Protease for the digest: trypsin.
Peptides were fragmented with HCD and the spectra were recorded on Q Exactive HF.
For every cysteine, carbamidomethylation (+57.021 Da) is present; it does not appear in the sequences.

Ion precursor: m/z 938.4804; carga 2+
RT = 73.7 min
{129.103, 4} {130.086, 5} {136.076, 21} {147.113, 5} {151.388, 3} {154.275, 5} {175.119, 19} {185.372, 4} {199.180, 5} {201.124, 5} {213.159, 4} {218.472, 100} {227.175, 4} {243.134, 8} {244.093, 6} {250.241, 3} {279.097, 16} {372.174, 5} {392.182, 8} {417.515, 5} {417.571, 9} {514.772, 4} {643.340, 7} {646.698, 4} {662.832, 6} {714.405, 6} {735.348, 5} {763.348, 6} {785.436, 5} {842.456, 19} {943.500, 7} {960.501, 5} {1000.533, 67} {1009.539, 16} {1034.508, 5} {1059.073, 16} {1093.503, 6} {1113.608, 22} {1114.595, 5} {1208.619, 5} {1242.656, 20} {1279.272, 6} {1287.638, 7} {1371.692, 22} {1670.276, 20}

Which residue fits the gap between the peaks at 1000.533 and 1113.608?
The step is 113.075; leucine or isoleucine (L/I) has residue mass 113.084 and matches it.

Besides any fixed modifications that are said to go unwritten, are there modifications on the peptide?
No, none to report.

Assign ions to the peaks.
1000.533 is y10, 1371.692 is y13, 1113.608 is y11, 136.076 is Imm-Y, 1242.656 is y12, 842.456 is y8, 175.119 is y1, 279.097 is b2, 392.182 is b3, 243.134 is int(LE), 943.500 is y9, 714.405 is y6, 763.348 is b6, 785.436 is y7, 199.180 is int(IL-CO), 372.174 is int(LEE), 1034.508 is b9, 227.175 is int(IL)

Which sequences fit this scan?
YDILEEIGTGAFGVVHR (high)

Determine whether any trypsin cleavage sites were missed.
It has none.